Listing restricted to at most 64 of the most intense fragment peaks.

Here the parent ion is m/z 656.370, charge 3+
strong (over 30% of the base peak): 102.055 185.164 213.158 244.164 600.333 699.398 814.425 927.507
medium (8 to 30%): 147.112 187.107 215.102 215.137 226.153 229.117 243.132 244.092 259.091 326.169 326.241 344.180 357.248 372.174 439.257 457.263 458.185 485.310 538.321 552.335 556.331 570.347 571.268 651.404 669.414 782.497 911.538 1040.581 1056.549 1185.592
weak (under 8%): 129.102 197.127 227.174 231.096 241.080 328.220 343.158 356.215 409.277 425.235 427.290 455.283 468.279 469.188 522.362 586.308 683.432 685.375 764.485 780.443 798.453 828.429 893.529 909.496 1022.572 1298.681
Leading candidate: VLLETLLEEIDVDQLPK (confidence 99%)
Elemental formula: C89H151N19O30 | Calculated monoisotopic mass: 1966.0874 Da | Explained intensity: 90% | Bonds covered: 15 of 16 | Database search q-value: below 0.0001 | Protein match: CRAL-TRIO domain-containing protein (AXG93_3309s1280, A0A176W5Q4) | Measured neutral mass: 1966.088 Da
Fragment matches: 102.06 = imm E, 129.10 = y1-H2O, 147.11 = y1, 185.16 = a2, 187.11 = int(DV-CO), 197.13 = int(TL-H2O), 213.16 = b2, 215.10 = int(DV), 215.14 = int(TL), 226.15 = y2-H2O, 227.17 = int(LL), 229.12 = int(ID), 231.10 = int(ET), 241.08 = int(EE-H2O), 243.13 = int(LE), 244.09 = int(DQ), 244.16 = y2, 259.09 = int(EE), 326.17 = int(LET-H2O), 326.24 = b3, 328.22 = int(TLL), 343.16 = int(VDQ), 344.18 = int(LET), 356.22 = int(LLE), 357.25 = y3, 372.17 = int(LEE), 427.29 = a4, 455.28 = b4, 457.26 = int(LLET), 458.19 = int(DVDQ), 468.28 = y4-NH3, 485.31 = y4, 538.32 = b5-H2O, 556.33 = b5, 600.33 = y5, 651.40 = b6-H2O, 669.41 = b6, 699.40 = y6, 764.49 = b7-H2O, 782.50 = b7, 814.43 = y7, 893.53 = b8-H2O, 909.50 = y8-H2O, 911.54 = b8, 927.51 = y8, 1022.57 = b9-H2O, 1040.58 = b9, 1056.55 = y9, 1185.59 = y10, 1298.68 = y11

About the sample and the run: Biological source: Marchantia polymorpha. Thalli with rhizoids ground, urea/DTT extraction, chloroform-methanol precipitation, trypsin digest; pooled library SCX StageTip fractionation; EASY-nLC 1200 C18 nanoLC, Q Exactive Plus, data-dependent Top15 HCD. Protein digestion was performed with trypsin. Fragmentation by HCD; spectra measured on Q Exactive Plus.